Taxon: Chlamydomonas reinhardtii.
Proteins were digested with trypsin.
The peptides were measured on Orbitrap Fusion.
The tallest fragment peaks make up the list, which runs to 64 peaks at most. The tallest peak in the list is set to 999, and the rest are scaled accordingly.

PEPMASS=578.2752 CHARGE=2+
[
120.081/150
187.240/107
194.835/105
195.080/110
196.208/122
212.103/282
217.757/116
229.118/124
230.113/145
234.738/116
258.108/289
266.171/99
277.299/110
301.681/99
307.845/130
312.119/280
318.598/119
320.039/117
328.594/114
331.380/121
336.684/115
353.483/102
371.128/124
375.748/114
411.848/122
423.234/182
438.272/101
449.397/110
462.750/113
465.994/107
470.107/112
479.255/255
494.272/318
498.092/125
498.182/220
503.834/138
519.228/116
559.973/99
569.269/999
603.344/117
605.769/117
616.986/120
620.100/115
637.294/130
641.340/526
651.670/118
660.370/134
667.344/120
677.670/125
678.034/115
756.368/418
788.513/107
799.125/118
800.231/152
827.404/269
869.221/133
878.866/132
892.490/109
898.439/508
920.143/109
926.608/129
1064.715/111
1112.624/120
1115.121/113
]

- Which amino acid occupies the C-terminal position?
  R, arginine.

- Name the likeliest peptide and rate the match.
  QEAADFAFTR
Estimated probability: 99%

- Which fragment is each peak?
  parent-H2O^2+	569.269
y5	641.340
y8	898.439
y6	756.368
y4	494.272
b2	258.108
b3-NH3	312.119
y7	827.404
b5-NH3	498.182
y3	423.234
F immonium	120.081
a2	230.113

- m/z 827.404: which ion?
  m/z 827.404 represents y7, namely the last 7 residues (ADFAFTR), charge 1+.

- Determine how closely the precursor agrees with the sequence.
  Theory gives m/z 578.2751; the error is then +0.2 ppm.